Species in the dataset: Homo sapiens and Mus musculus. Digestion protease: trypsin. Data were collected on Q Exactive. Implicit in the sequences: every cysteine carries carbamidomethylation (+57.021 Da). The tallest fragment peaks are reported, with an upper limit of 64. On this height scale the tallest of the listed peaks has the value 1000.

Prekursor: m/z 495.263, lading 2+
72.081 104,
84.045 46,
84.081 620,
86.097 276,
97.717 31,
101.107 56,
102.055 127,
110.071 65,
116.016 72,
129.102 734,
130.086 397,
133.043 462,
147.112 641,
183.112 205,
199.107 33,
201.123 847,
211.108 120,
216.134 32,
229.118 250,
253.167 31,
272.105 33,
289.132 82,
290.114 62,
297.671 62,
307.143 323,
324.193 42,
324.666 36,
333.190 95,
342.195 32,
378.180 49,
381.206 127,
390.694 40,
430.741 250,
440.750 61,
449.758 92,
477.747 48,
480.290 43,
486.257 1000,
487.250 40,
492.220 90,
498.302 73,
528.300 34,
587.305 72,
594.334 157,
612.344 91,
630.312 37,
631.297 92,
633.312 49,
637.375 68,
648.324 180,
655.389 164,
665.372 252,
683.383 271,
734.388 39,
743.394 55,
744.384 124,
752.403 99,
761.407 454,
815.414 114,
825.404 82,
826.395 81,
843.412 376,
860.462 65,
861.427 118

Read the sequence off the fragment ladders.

For precursor m/z 495.263 and charge 2+: neutral mass 988.511 Da.

y series, read from the C-terminus, beginning at water plus a proton (19.018):
y1 147.112: +128.094 = K
y2 307.143: +160.031 = C(+57.02)
y3 378.180: +71.037 = A
y4 492.220: +114.040 = N
y5 648.324: +156.104 = R
y6 761.407: +113.083 = L/I
Spacing between the final y ion and MH+: 228.11 = possibly D + L/I, or E + V, or M + P

Start at 1.007 (a proton) and follow the b series from the N-terminus:
b2 229.118: +228.111 = possibly D + L/I, or E + V, or M + P
b4 498.302: +269.184 = possibly L/I + R
b5 612.344: +114.042 = N
b6 683.383: +71.039 = A
b7 843.412: +160.029 = C(+57.02)
Spacing between the final b ion and MH+ minus water: 128.10 = K

So far the sequence reads <228.111>LRNACK, with masses in place of the unread parts. L = Leu or Ile.

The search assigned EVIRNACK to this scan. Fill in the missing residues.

228.111: EV, 228.111 by calculation
Calculated mass 988.512 Da; observed 988.511 Da.

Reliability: 99%
Assignments: imm(V) = 72.081; imm(E-H2O) = 84.045; imm(K-NH3) = 84.081; imm(L/I) = 86.097; imm(K) = 101.107; a1 = 102.055; y1-H2O = 129.102; y1-NH3 = 130.086; imm(C(cam)) = 133.043; y1 = 147.112; a2 = 201.123; b2-H2O = 211.108; b2 = 229.118; y2-H2O = 289.132; y2-NH3 = 290.114; b5-H2O++ = 297.671; y2 = 307.143; b3-H2O = 324.193; y5++ = 324.666; b6-H2O++ = 333.190; b6++ = 342.195; y3 = 378.180; y6++ = 381.206; y7++ = 430.741; b4-H2O = 480.290; parent-H2O++ = 486.257; y4 = 492.220; b4 = 498.302; b5-H2O = 594.334; b5 = 612.344; y5-NH3 = 631.297; y5 = 648.324; a6 = 655.389; b6-H2O = 665.372; b6 = 683.383; y6-NH3 = 744.384; y6 = 761.407; a7 = 815.414; b7-H2O = 825.404; b7 = 843.412